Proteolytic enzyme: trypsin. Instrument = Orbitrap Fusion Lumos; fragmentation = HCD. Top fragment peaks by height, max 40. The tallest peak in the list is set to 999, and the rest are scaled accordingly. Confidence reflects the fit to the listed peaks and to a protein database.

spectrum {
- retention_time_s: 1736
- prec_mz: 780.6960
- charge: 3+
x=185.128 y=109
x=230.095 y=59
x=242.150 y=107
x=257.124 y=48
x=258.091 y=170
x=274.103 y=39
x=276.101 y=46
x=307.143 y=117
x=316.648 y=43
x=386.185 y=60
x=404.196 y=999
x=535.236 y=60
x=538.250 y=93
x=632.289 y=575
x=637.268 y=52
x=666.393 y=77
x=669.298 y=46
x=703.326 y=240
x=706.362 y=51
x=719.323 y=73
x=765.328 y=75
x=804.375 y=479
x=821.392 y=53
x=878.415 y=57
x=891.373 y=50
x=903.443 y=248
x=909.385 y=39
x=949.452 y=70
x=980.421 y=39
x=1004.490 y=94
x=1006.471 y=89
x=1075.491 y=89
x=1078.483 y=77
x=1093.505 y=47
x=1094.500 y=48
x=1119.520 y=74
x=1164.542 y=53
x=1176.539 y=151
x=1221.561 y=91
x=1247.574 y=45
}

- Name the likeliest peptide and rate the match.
  ALGAQQHDGAGSAGN[+0.9840]TVTAPMPC[+57.0215]K
How sure: near certain, 99%
Also possible: n/a

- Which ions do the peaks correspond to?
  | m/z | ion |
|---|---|
| 185.13 | b(2) |
| 230.10 | internal PC[+57.0215]-CO |
| 242.15 | b(3) |
| 257.12 | internal QQ |
| 258.09 | internal PC[+57.0215] |
| 274.10 | internal GN[+0.9840]T |
| 307.14 | y(2) |
| 316.65 | y(5)++ |
| 386.19 | y(3)-H2O |
| 404.20 | y(3) |
| 535.24 | y(4) |
| 538.25 | b(12)-H2O++ |
| 632.29 | y(5) |
| 703.33 | y(6) |
| 706.36 | b(7) |
| 719.32 | b(16)++ |
| 804.38 | y(7) |
| 821.39 | b(8) |
| 878.42 | b(9) |
| 903.44 | y(8) |
| 949.45 | b(10) |
| 1004.49 | y(9) |
| 1006.47 | b(11) |
| 1075.49 | b(12)-H2O |
| 1078.48 | y(22)++ |
| 1093.51 | b(12) |
| 1094.50 | b(12) 13C |
| 1119.52 | y(10) |
| 1164.54 | b(13) |
| 1176.54 | y(11) |
| 1221.56 | b(14) |
| 1247.57 | y(12) |